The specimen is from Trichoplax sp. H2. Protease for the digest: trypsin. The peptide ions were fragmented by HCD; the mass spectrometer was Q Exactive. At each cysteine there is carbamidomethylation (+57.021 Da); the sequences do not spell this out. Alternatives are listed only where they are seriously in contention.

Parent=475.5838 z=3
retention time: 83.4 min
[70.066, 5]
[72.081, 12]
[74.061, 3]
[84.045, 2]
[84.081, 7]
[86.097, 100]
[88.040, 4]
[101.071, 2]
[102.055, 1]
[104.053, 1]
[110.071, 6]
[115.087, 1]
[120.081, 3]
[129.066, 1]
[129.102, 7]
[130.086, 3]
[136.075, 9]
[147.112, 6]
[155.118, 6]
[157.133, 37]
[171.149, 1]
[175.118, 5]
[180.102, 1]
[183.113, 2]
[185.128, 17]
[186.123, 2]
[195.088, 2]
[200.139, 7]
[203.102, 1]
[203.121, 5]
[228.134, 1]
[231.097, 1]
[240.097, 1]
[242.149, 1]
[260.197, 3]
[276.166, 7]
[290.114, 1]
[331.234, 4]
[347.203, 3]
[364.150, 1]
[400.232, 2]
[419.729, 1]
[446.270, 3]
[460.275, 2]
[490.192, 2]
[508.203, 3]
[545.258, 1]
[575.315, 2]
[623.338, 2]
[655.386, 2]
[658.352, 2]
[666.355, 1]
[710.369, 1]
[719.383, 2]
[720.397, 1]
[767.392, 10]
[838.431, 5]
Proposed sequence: KASEELTGYVATR (confidence 99%)
Error: -0.8 ppm; Explained intensity: 50%; Backbone bonds with an ion: 7 of 12; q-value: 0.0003; Protein: mitogen-activated protein kinase (TRIADDRAFT_50163, B3RUV0); Protein positions: 177-189; Residues the ladder does not order: K1-A2, S3-E5, L6-T7, G8-Y9
Annotated peaks: 86.097 = immonium L/I, 72.081 = immonium V, 136.075 = immonium Y, 84.081 = immonium K-NH3, 200.139 = b2, 276.166 = y2, 175.118 = y1, 74.061 = immonium T, 446.270 = y4, 347.203 = y3, 84.045 = immonium E-H2O, 183.113 = b2-NH3, 102.055 = immonium E, 666.355 = y6, 545.258 = b5
Likely also present: LAGSYEALK (2+), giving 147.112 = y1, 185.128 = b2, 242.149 = b3, 260.197 = y2, 331.234 = y3, 460.275 = y4, 623.338 = y5, 710.369 = y6, 767.392 = y7, 838.431 = y8